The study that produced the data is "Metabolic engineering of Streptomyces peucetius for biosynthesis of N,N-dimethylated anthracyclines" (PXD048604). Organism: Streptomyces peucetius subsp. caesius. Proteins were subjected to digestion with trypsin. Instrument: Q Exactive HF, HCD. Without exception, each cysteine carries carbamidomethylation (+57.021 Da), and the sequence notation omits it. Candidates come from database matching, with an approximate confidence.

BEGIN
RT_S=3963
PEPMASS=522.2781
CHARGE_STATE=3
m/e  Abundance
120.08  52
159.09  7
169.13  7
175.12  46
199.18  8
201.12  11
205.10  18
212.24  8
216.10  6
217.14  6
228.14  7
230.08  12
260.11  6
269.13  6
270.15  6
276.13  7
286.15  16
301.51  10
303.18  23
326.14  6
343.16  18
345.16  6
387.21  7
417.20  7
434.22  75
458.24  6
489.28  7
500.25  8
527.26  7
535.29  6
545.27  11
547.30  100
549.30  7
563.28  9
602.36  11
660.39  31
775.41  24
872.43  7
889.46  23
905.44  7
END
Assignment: FGASSLLNDLLMQR, 99%
Molecular formula: C68H113N19O21S; Theoretical neutral mass: 1563.8079 Da; Share of listed intensity explained: 81%; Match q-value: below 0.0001; Protein match: Deoxyribose-phosphate aldolase (deoC, A0ABY6IHY5); Protein positions: 285-298; Residues the ladder does not order: F1-G2, S4-L6
Matched peaks: {"175.12": "y1", "303.18": "y2", "434.22": "y3", "547.30": "y4", "660.39": "y5", "775.41": "y6", "889.46": "y7", "205.10": "b2", "276.13": "b3", "563.28": "b6", "905.44": "b9", "286.15": "y2-NH3", "417.20": "y3-NH3", "872.43": "y7-NH3", "345.16": "b4-H2O", "545.27": "b6-H2O", "535.29": "a6", "201.12": "int(SL)", "228.14": "int(LN)", "230.08": "int(ND)", "260.11": "int(MQ)", "343.16": "int(LND)", "120.08": "imm(F)"}